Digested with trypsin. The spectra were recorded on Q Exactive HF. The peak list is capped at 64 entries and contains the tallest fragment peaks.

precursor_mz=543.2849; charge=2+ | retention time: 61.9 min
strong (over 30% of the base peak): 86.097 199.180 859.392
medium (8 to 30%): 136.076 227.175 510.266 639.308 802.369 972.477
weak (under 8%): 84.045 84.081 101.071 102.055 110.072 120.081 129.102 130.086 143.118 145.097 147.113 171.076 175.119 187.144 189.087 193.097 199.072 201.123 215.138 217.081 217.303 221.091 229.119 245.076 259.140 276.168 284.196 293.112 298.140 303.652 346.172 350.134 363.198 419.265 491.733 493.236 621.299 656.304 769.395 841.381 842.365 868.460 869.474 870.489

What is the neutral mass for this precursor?
1084.555 Da [(m/z − 1.00728) × 2].

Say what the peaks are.
imm. L/I = 86.097, y7 = 859.392, a2 = 199.180, y4 = 510.266, y5 = 639.308, b2 = 227.175, imm. Y = 136.076, y8 = 972.477, y6 = 802.369, y1 = 175.119, int. GY-CO = 193.097, b3 = 284.196, y3 = 363.198, int. GYE = 350.134, int. GY = 221.091, imm. F = 120.081, imm. E-H2O = 84.045, y7-H2O = 841.381, y7-NH3 = 842.365, y2 = 276.168, y4-NH3 = 493.236, y3-NH3 = 346.172, y5-H2O = 621.299, imm. E = 102.055, int. YE = 293.112, y2-NH3 = 259.140, int. ST = 189.087, int. ST-H2O = 171.076

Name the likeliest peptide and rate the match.
LLGYEFSTR
Confidence: very strong